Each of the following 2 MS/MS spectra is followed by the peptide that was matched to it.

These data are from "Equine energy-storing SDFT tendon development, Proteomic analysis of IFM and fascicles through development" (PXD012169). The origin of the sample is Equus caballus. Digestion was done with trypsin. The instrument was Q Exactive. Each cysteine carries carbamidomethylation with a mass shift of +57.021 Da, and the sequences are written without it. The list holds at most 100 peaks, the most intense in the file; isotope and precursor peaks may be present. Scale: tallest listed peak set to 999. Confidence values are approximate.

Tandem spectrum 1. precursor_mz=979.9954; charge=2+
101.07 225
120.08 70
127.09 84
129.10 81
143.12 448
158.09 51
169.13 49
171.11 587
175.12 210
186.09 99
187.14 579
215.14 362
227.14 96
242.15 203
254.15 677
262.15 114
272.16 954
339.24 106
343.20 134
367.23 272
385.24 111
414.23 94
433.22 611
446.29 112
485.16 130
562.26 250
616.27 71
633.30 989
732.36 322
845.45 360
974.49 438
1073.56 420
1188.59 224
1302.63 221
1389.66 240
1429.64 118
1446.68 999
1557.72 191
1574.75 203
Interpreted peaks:
mz,ion
175.12,y1
262.15,y2
433.22,y4
562.26,y5
633.30,y6
732.36,y7
845.45,y8
974.49,y9
1073.56,y10
1188.59,y11
1302.63,y12
1389.66,y13
1446.68,y14
1574.75,y15
171.11,b2
272.16,b3
385.24,b4
158.09,y1-NH3
616.27,y6-NH3
1557.72,y15-NH3
254.15,b3-H2O
367.23,b4-H2O
143.12,a2
186.09,int QG
187.14,int TL-CO
215.14,int TL
242.15,int LQ
343.20,int TLQ
101.07,immonium Q
Proposed peptide: AVTLQGSNDVELVAEGNSR
ID confidence: firm
Next best: -
Calculated mass: 1957.9705 Da; Share of listed intensity explained: 92%

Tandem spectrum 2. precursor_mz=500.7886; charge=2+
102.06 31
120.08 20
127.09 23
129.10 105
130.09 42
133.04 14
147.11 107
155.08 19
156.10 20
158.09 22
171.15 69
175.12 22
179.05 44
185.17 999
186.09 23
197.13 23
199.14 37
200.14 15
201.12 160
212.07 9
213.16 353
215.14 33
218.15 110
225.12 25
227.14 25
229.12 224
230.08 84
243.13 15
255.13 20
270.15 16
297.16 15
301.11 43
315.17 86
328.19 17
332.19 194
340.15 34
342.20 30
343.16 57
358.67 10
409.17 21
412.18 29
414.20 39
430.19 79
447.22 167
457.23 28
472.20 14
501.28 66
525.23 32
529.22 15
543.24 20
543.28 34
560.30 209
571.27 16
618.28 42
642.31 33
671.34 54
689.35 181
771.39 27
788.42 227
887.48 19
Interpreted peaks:
mz,ion
147.11,y1
218.15,y2
332.19,y3
447.22,y4
560.30,y5
689.35,y6
788.42,y7
887.48,y8
213.16,b2
129.10,y1-H2O
130.09,y1-NH3
200.14,y2-H2O
201.12,y2-NH3
315.17,y3-NH3
430.19,y4-NH3
543.28,y5-NH3
671.34,y6-H2O
771.39,y7-NH3
185.17,a2
158.09,int NA-CO
171.15,int VV-CO
186.09,int NA
199.14,int VV
215.14,int EI-CO
225.12,int EI-H2O
229.12,int VE
230.08,int DN
243.13,int EI
301.11,int DNA
328.19,int VVE
342.20,int VEI
343.16,int IDN
414.20,int IDNA
457.23,int VEID
472.20,int EIDN
102.06,immonium E
Proposed peptide: LVVEIDNAK
ID confidence: firm
Next best: -
Calculated mass: 999.5601 Da; Share of listed intensity explained: 87%